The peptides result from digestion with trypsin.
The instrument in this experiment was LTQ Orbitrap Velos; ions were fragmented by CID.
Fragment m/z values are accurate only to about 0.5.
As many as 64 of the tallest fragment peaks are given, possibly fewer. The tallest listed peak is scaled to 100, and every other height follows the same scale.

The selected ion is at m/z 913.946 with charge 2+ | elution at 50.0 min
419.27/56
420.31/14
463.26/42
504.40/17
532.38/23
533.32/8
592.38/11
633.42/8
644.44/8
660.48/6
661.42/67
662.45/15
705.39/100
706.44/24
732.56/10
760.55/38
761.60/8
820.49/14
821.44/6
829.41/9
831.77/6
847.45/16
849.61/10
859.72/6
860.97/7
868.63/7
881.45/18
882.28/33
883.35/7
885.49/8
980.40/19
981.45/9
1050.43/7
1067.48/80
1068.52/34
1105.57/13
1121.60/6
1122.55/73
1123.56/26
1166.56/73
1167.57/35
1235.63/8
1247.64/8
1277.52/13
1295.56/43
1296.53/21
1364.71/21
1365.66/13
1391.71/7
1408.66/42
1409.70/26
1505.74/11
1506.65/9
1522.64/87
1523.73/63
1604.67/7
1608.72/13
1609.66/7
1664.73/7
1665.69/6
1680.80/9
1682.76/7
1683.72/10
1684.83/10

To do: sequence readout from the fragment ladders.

Since the precursor at m/z 913.946 has charge 2+, its neutral mass is 1825.877 Da.

We read the y series from the C-terminus, starting from water plus a proton (19.018):
y ion 463.26: +444.24 = an unresolved gap
y ion 592.38: +129.12 = E
y ion 705.39: +113.01 = L/I
y ion 820.49: +115.10 = D
y ion 980.40: +159.91 = C(+57.02)
y ion 1067.48: +87.08 = S
y ion 1166.56: +99.08 = V
y ion 1295.56: +129.00 = E
y ion 1408.66: +113.10 = L/I
MH+ - last y ion: 418.22 = N with the terminal +304.21

The b series goes from the N-terminus, and its starting value is a proton (1.007):
b1 419.27: +418.26 = N with the terminal +304.21
b2 532.38: +113.11 = L/I
b3 661.42: +129.04 = E
b4 760.55: +99.13 = V
b5 847.45: +86.90 = S
b7 1122.55: +275.10 = perhaps C(+57.02) + D, or F + Q, or M(+15.99) + Q (order unknown)
b8 1235.63: +113.08 = L/I
b9 1364.71: +129.08 = E
Step from the final b ion to the whole peptide (MH+ - H2O): 444.16 = an unresolved gap

What the steps support is [iTRAQ8plex]-NLEVSC[Carbamidomethyl]DLE[444.24]; they leave the rest open. L is written for L/I.

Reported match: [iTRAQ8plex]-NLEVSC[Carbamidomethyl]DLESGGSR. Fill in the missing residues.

444.24 = SGGSR (calculated 444.208)
Calculated mass 1825.878 Da; observed 1825.877 Da.

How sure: 99%
Peak labels: 419.27 is b1; 420.31 is b1 M+1; 463.26 is y5; 504.40 is a2; 532.38 is b2; 533.32 is b2 M+1; 592.38 is y6; 633.42 is a3; 644.44 is b3-NH3; 661.42 is b3; 662.45 is b3 M+1; 705.39 is y7; 706.44 is y7 M+1; 732.56 is a4; 760.55 is b4; 761.60 is b4 M+1; 820.49 is y8; 821.44 is y8 M+1; 829.41 is b5-H2O; 847.45 is b5; 980.40 is y9; 981.45 is y9 M+1; 1050.43 is y10-NH3; 1067.48 is y10; 1068.52 is y10 M+1; 1105.57 is b7-NH3; 1122.55 is b7; 1123.56 is b7 M+1; 1166.56 is y11; 1167.57 is y11 M+1; 1235.63 is b8; 1277.52 is y12-H2O; 1295.56 is y12; 1296.53 is y12 M+1; 1364.71 is b9; 1365.66 is b9 M+1; 1391.71 is y13-NH3; 1408.66 is y13; 1409.70 is y13 M+1